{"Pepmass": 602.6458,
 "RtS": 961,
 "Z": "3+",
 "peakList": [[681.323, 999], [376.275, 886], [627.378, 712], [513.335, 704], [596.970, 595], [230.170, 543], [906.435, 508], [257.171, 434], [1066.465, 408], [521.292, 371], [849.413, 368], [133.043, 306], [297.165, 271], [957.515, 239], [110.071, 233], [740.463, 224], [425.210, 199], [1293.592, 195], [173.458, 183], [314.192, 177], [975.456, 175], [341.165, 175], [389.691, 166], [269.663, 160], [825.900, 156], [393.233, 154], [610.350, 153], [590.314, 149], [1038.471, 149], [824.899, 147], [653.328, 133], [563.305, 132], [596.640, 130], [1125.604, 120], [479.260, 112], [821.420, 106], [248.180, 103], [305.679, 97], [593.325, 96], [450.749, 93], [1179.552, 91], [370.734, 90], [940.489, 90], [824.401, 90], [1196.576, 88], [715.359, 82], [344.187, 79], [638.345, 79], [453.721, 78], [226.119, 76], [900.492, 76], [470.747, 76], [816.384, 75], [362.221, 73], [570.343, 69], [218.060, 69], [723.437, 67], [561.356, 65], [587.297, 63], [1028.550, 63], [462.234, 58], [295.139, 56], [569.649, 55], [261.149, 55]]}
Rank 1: [TMT6plex]-YQC[Carbamidomethyl]PAGC[Carbamidomethyl]LNHK[TMT6plex], 0.99
Modifications: a TMT 6/10/11-plex tag on the N-terminus, carbamidomethylation on C3, carbamidomethylation on C7 and a TMT 6/10/11-plex tag on K11
Molecular formula: C72[13C]8H126N20[15N]2O21S2
Calculated monoisotopic mass: 1804.9118 Da
Mass error: +2.1 ppm
Explained intensity: 77%
Neutral mass: 1804.916 Da
Order not shown by the fragments: none
Fragment ions: 110.071 imm. H, 133.043 imm. C(cam), 218.060 int(GC[Carbamidomethyl]), 226.119 int(PAG), 230.170 intact tag, 257.171 y2++, 305.679 y3-NH3++, 314.192 y3++, 362.221 y4-NH3++, 370.734 y4++, 376.275 y1, 393.233 b1, 450.749 y5++, 470.747 y6-NH3++, 479.260 y6++, 513.335 y2, 521.292 b2, 563.305 y8++, 596.640 precursor-H2O+++, 596.970 precursor-NH3+++, 610.350 y3-NH3, 627.378 y3, 653.328 a3, 681.323 b3, 723.437 y4-NH3, 740.463 y4, 821.420 a5, 849.413 b5, 900.492 y5, 906.435 b6, 940.489 y6-NH3, 957.515 y6, 1028.550 y7, 1038.471 a7, 1066.465 b7, 1125.604 y8, 1179.552 b8, 1293.592 b9

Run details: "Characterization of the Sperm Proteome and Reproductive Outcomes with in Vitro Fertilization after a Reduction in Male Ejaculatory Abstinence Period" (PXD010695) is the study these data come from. Organism: Homo sapiens. Conditions of this sample: material: sperm from semen; clinical group: normal. Cleaved with trypsin. Instrument: Orbitrap Fusion; fragmentation: HCD.